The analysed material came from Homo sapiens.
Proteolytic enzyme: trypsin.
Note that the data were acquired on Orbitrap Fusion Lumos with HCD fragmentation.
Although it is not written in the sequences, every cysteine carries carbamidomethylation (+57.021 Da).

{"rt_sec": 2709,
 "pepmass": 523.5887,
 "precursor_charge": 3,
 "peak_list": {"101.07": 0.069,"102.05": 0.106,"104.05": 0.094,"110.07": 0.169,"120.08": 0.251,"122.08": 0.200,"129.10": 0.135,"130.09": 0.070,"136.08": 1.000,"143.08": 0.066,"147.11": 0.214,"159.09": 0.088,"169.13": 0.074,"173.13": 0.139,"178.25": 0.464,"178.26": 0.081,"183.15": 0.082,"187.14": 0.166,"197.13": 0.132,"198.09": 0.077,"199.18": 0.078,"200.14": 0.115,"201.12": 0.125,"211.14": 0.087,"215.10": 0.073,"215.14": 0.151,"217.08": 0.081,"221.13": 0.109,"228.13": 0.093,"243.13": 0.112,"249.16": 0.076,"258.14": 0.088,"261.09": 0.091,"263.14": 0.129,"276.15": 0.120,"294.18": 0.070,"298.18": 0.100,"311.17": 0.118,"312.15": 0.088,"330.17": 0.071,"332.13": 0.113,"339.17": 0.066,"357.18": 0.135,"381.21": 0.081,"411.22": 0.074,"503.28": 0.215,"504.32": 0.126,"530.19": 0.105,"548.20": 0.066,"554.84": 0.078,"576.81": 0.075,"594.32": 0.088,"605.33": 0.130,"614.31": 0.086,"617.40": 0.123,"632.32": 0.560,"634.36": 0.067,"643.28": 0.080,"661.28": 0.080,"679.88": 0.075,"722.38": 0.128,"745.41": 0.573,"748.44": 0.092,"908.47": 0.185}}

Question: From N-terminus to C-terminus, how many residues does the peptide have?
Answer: A total of 13 residues.

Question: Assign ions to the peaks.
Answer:
y1	147.11
y2	276.15
y4	503.28
y5	632.32
y6	745.41
y7	908.47
b2	201.12
b3	330.17
b6	661.28
y1-H2O	129.10
y1-NH3	130.09
y2-H2O	258.14
y5-H2O	614.31
b3-H2O	312.15
b6-H2O	643.28
a2	173.13
int NI-CO	200.14
int LE-CO	215.14
int SE	217.08
int NI	228.13
int LE	243.13
int EM	261.09
int MEA	332.13
int LEN-H2O	339.17
int LEN	357.18
E immonium	102.05
M immonium	104.05
Y immonium	136.08

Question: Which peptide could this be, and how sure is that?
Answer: LSEMEAYLENIEK
Chance of being right: 99%
Alternatives: none close